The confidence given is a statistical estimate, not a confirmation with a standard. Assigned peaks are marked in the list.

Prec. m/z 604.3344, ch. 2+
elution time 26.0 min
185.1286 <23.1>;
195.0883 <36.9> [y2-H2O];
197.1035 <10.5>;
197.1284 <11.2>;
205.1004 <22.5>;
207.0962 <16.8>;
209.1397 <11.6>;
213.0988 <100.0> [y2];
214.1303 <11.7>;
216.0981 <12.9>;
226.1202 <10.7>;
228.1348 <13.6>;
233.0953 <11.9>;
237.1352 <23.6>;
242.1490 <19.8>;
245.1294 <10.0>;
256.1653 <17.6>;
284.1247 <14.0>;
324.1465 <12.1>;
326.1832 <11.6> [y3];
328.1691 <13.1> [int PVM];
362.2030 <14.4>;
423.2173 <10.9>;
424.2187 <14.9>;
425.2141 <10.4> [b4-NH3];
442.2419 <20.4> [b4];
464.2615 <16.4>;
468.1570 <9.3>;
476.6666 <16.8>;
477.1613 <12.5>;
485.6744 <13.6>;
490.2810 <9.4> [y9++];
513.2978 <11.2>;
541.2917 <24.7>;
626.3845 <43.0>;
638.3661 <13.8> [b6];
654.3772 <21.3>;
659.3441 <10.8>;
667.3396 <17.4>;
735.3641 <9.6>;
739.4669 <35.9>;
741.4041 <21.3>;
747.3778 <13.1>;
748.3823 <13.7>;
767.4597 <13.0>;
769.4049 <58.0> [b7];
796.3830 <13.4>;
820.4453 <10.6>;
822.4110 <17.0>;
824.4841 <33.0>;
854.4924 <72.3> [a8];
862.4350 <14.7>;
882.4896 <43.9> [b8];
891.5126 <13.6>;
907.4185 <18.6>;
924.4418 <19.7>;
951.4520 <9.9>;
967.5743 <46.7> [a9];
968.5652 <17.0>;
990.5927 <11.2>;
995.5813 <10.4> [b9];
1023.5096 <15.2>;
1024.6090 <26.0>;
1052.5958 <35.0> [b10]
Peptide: LDGRPVMIIGH - 0.99
Elemental formula: C53H90N16O14S; Theoretical neutral mass: 1206.6543 Da; Precursor mass error: -0.1 ppm; Explained intensity: 37%; Observed mass: 1206.654 Da

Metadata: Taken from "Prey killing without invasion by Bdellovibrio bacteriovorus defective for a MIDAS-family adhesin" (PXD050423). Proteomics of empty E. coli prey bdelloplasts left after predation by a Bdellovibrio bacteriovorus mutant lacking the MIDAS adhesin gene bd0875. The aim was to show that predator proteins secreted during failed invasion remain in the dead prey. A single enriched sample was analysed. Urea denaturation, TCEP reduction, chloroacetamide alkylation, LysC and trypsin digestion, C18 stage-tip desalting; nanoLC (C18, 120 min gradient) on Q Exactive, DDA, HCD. Peptides were produced with trypsin as the protease. How were the spectra acquired? On Q Exactive, using HCD.